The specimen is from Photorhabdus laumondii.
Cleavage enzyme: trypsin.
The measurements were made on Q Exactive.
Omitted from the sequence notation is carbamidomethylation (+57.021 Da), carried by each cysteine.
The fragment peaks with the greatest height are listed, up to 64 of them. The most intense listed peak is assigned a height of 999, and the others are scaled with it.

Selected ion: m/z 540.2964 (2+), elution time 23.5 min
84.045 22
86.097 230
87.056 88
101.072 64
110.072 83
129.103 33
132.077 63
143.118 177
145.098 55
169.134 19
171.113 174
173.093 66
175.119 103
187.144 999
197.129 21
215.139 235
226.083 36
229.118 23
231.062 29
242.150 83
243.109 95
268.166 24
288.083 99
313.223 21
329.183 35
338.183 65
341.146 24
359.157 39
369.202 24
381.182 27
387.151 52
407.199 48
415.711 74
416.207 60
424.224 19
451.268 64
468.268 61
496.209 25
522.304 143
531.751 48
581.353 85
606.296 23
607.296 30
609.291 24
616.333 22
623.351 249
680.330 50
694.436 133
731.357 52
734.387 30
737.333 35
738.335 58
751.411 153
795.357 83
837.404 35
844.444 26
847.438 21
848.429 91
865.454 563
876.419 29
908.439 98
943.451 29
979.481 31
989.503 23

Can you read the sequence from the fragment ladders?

Neutral precursor mass: 1078.578 Da, from m/z 540.2964 at charge 2+.

In the y series, reading runs from the C-terminus and begins at water plus a proton (19.018):
y1 175.119: +156.101 = R
y2 338.183: +163.064 = Y
y3 451.268: +113.085 = L/I
y4 522.304: +71.036 = A
y5 623.351: +101.047 = T
y6 751.411: +128.060 = Q
y7 865.454: +114.043 = N
Gap between the last y ion and the whole peptide (MH+): 214.13 = a gap that fits L/I + T (order open)

The b series is read from the N-terminus and starts from a proton (1.007):
b2 215.139: +214.132 = a gap that fits L/I + T (order open)
b3 329.183: +114.044 = N

So far the sequence reads (214.132 Da)NQTALYR, with masses in place of the unread parts. Mass does not tell L from I, so L stands for either.

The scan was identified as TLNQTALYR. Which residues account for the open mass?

TL weighs 214.132, for the gap of 214.132.
Its calculated mass is 1078.577 Da, and the precursor gives 1078.578.

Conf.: confident
Annotation: 84.045 [immonium Q-NH3] | 86.097 [immonium L/I] | 87.056 [immonium N] | 101.072 [immonium Q] | 175.119 [y1] | 187.144 [a2] | 197.129 [b2-H2O] | 215.139 [b2] | 243.109 [internal NQ] | 329.183 [b3] | 338.183 [y2] | 424.224 [y7-H2O++] | 451.268 [y3] | 522.304 [y4] | 623.351 [y5] | 734.387 [y6-NH3] | 751.411 [y6] | 847.438 [y7-H2O] | 848.429 [y7-NH3] | 865.454 [y7]
Looks chimeric with: ATLDALDSM[Oxidation]K/2 at m/z 540.77, with 173.093 [b2] | 381.182 [y3] | 496.209 [y4] | 609.291 [y5] | 680.330 [y6] | 795.357 [y7] | 908.439 [y8]